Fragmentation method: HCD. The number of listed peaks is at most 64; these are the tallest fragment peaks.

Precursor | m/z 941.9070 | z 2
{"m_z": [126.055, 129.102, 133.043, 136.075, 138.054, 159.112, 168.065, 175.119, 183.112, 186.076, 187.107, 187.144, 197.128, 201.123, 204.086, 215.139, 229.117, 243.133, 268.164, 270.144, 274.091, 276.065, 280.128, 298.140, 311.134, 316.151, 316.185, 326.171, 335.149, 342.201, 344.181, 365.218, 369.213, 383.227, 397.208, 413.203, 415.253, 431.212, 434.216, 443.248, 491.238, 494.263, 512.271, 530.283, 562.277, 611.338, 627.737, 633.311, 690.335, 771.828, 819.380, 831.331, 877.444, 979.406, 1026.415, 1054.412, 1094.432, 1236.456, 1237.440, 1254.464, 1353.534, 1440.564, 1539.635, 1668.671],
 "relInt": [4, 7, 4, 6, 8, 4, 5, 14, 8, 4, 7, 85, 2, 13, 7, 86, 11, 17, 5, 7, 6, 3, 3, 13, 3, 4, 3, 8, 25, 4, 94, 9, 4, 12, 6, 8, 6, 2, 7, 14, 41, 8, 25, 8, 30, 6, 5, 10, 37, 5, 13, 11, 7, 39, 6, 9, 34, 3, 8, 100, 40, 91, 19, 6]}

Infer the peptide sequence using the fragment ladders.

Precursor record: m/z 941.9070 | charge 2+ | neutral mass 1881.799 Da.

Here is the y series, read from the C-terminus and starting from water plus a proton (19.018):
y1 175.119: +156.101 = R
y2 335.149: +160.030 = C(+57.02)
y3 434.216: +99.067 = V
y4 491.238: +57.022 = G
y5 562.277: +71.039 = A
y6 633.311: +71.034 = A
y7 690.335: +57.024 = G
y8 819.380: +129.045 = E
y9 979.406: +160.026 = C(+57.02)
y10 1094.432: +115.026 = D
y11 1254.464: +160.032 = C(+57.02)
y12 1353.534: +99.070 = V
y13 1440.564: +87.030 = S
y14 1539.635: +99.071 = V
y15 1668.671: +129.036 = E
End of the y ladder to MH+: 214.14 = a gap consistent with L/I + T

The b ladder begins at 1.007 (a proton) and is read from the N-terminus:
b2 215.139: +214.132 = a gap consistent with L/I + T
b3 344.181: +129.042 = E
b4 443.248: +99.067 = V
b5 530.283: +87.035 = S

These steps get as far as [214.132 Da]EVSVC(cam)DC(cam)EGAAGVC(cam)R, leaving the gaps open.

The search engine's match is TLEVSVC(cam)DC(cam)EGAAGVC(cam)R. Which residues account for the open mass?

214.132: TL, 214.132 by calculation
Total: 1881.802 Da calculated, 1881.799 Da from the precursor.

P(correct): 99%
Assignments: 133.043 -> Imm-C(cam) | 159.112 -> internal-VS-CO | 175.119 -> y1+ | 187.107 -> internal-VS | 187.144 -> a2+ | 197.128 -> b2-H2O+ | 201.123 -> internal-EV-CO | 215.139 -> b2+ | 229.117 -> internal-EV | 243.133 -> internal-LE | 276.065 -> internal-C(cam)D | 298.140 -> internal-EVS-H2O | 316.151 -> internal-EVS | 316.185 -> a3+ | 326.171 -> b3-H2O+ | 335.149 -> y2+ | 342.201 -> internal-LEV | 344.181 -> b3+ | 415.253 -> a4+ | 434.216 -> y3+ | 443.248 -> b4+ | 491.238 -> y4+ | 512.271 -> b5-H2O+ | 530.283 -> b5+ | 562.277 -> y5+ | 611.338 -> b6-H2O+ | 627.737 -> y11++ | 633.311 -> y6+ | 690.335 -> y7+ | 819.380 -> y8+ | 979.406 -> y9+ | 1094.432 -> y10+ | 1236.456 -> y11-H2O+ | 1237.440 -> y11-NH3+ | 1254.464 -> y11+ | 1353.534 -> y12+ | 1440.564 -> y13+ | 1539.635 -> y14+ | 1668.671 -> y15+